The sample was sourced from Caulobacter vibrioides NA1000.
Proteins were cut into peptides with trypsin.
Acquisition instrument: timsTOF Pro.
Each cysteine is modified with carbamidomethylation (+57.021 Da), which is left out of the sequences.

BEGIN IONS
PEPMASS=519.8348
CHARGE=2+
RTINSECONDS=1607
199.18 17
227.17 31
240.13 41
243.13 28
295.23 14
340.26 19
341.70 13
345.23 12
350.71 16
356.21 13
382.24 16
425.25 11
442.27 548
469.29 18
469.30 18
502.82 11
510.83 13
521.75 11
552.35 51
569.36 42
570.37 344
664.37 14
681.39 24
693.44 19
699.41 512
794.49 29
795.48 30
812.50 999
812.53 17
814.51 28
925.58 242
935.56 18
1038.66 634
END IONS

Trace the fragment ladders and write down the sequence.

Precursor at m/z 519.8348 and 2+, hence neutral mass 1037.655 Da.

Series: y; read from: C-terminus; start: water plus a proton (19.018):
y(n) 345.23: +326.21 = unidentified residues
y(n) 442.27: +97.04 = P
y(n) 570.37: +128.10 = K
y(n) 699.41: +129.04 = E
y(n) 812.50: +113.09 = L/I
y(n) 925.58: +113.08 = L/I
How far from the last y ion to MH+? 113.08 = L/I

b ladder from the N-terminus, baseline proton = 1.007:
b2 227.17: +226.16 = possibly L/I + L/I
b3 340.26: +113.09 = L/I
b4 469.30: +129.04 = E

Partial sequence: LLLEKP[326.21]. Each L may be isoleucine.

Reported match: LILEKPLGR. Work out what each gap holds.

Gap 326.21 -> LGR (326.207)
The peptide's calculated mass is 1037.660 Da.

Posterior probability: 99%
Peak labels:
m/z 345.23: y3
m/z 442.27: y4
m/z 570.37: y5
m/z 699.41: y6
m/z 812.50: y7
m/z 925.58: y8
m/z 227.17: b2
m/z 340.26: b3
m/z 469.30: b4
m/z 425.25: y4-NH3
m/z 341.70: y6-NH3 2+
m/z 794.49: y7-H2O
m/z 199.18: a2
m/z 510.83: precursor-H2O 2+
m/z 1038.66: precursor